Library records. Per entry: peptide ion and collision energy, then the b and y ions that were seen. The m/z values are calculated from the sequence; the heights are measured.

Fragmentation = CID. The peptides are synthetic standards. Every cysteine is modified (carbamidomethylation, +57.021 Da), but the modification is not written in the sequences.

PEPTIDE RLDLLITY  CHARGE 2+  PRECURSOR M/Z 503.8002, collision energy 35
	182.08 Th, 28 <y1>
	283.13 Th, 78 <y2>
	362.74 Th, 2 <b6 2+>
	385.22 Th, 1 <b3>
	396.21 Th, 10 <y3>
	413.26 Th, 35 <b7 2+>
	498.30 Th, 2 <b4>
	611.39 Th, 18 <b5>
	724.47 Th, 100 <b6>
	825.52 Th, 57 <b7>

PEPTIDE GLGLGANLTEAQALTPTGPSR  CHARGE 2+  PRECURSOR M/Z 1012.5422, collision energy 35
	359.20 Th, 2 <y3>
	416.23 Th, 5 <y4>
	517.27 Th, 2 <y5>
	583.32 Th, 1 <b7>
	614.33 Th, 100 <y6>
	696.40 Th, 4 <b8>
	715.37 Th, 68 <y7>
	797.45 Th, 3 <b9>
	828.46 Th, 20 <y8>
	842.44 Th, 1 <y17 2+>
	898.98 Th, 2 <y18 2+>
	899.49 Th, 28 <y9>
	926.49 Th, 4 <b10>
	927.49 Th, 6 <y19 2+>
	984.03 Th, 1 <y20 2+>
	997.53 Th, 3 <b11>
	1027.55 Th, 15 <y10>
	1098.59 Th, 22 <y11>
	1125.59 Th, 8 <b12>
	1196.63 Th, 8 <b13>
	1227.63 Th, 15 <y12>
	1309.71 Th, 22 <b14>
	1328.68 Th, 26 <y13>
	1410.76 Th, 30 <b15>
	1441.76 Th, 7 <y14>
	1555.81 Th, 7 <y15>
	1608.86 Th, 2 <b17>
	1626.84 Th, 2 <y16>
	1665.88 Th, 1 <b18>
	1683.87 Th, 3 <y17>

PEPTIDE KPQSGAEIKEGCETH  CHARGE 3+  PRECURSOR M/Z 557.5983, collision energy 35
	226.15 Th, 6 <b2>
	257.12 Th, 15 <y2>
	354.21 Th, 2 <b3>
	386.17 Th, 4 <y3>
	406.22 Th, 2 <b8 2+>
	430.68 Th, 18 <y7 2+>
	441.25 Th, 3 <b4>
	470.27 Th, 3 <b9 2+>
	487.22 Th, 100 <y8 2+>
	498.27 Th, 2 <b5>
	534.79 Th, 10 <b10 2+>
	546.20 Th, 45 <y4>
	551.75 Th, 14 <y9 2+>
	569.30 Th, 6 <b6>
	587.26 Th, 2 <y10 2+>
	603.22 Th, 30 <y5>
	615.77 Th, 3 <y11 2+>
	643.31 Th, 5 <b12 2+>
	659.29 Th, 16 <y12 2+>
	698.35 Th, 64 <b7>
	707.84 Th, 25 <b13 2+>
	723.32 Th, 10 <y13 2+>
	732.26 Th, 47 <y6>
	758.36 Th, 35 <b14 2+>
	771.85 Th, 79 <y14 2+>
	811.43 Th, 44 <b8>
	860.36 Th, 10 <y7>
	939.53 Th, 5 <b9>
	973.44 Th, 2 <y8>
	1317.57 Th, 2 <y12>

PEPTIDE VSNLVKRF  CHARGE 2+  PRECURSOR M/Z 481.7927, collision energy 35
	166.09 Th, 14 <y1>
	187.11 Th, 6 <b2>
	301.15 Th, 15 <b3>
	322.19 Th, 22 <y2>
	331.72 Th, 5 <y5 2+>
	388.74 Th, 63 <y6 2+>
	399.25 Th, 43 <b7 2+>
	414.23 Th, 21 <b4>
	432.26 Th, 100 <y7 2+>
	450.28 Th, 50 <y3>
	513.30 Th, 7 <b5>
	549.35 Th, 66 <y4>
	641.40 Th, 2 <b6>
	662.43 Th, 22 <y5>
	776.48 Th, 18 <y6>
	797.50 Th, 15 <b7>
	863.51 Th, 5 <y7>

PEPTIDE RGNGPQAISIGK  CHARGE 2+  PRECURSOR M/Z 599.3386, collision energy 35
	204.13 Th, 36 <y2>
	294.69 Th, 3 <y6 2+>
	317.22 Th, 28 <y3>
	328.17 Th, 3 <b3>
	341.17 Th, 17 <b7 2+>
	358.72 Th, 2 <y7 2+>
	385.19 Th, 3 <b4>
	397.72 Th, 3 <b8 2+>
	404.25 Th, 81 <y4>
	407.25 Th, 3 <y8 2+>
	435.76 Th, 2 <y9 2+>
	441.23 Th, 12 <b9 2+>
	482.25 Th, 9 <b5>
	492.78 Th, 3 <y10 2+>
	497.78 Th, 9 <b10 2+>
	517.33 Th, 24 <y5>
	521.29 Th, 7 <y11 2+>
	526.29 Th, 9 <b11 2+>
	588.37 Th, 16 <y6>
	610.31 Th, 24 <b6>
	681.34 Th, 41 <b7>
	716.43 Th, 3 <y7>
	794.43 Th, 100 <b8>
	813.48 Th, 5 <y8>
	870.50 Th, 10 <y9>
	881.46 Th, 60 <b9>
	994.54 Th, 83 <b10>
	1041.57 Th, 5 <y11>
	1051.56 Th, 53 <b11>

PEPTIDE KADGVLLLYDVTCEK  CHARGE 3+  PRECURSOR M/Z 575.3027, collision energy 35
	276.16 Th, 5 <y2>
	315.17 Th, 2 <b3>
	318.65 Th, 5 <y5 2+>
	349.22 Th, 17 <b7 2+>
	372.19 Th, 2 <b4>
	376.17 Th, 5 <y6 2+>
	405.76 Th, 50 <b8 2+>
	436.19 Th, 81 <y3>
	457.70 Th, 62 <y7 2+>
	471.26 Th, 19 <b5>
	487.29 Th, 67 <b9 2+>
	514.24 Th, 29 <y8 2+>
	537.23 Th, 98 <y4>
	544.80 Th, 38 <b10 2+>
	584.34 Th, 19 <b6>
	594.34 Th, 36 <b11 2+>
	627.33 Th, 5 <y10 2+>
	636.30 Th, 52 <y5>
	644.86 Th, 100 <b12 2+>
	697.42 Th, 86 <b7>
	705.37 Th, 57 <y12 2+>
	724.88 Th, 24 <b13 2+>
	751.33 Th, 83 <y6>
	789.40 Th, 31 <b14 2+>
	810.51 Th, 76 <b8>
	914.39 Th, 79 <y7>
	973.57 Th, 5 <b9>
	1027.48 Th, 10 <y8>
	1088.60 Th, 12 <b10>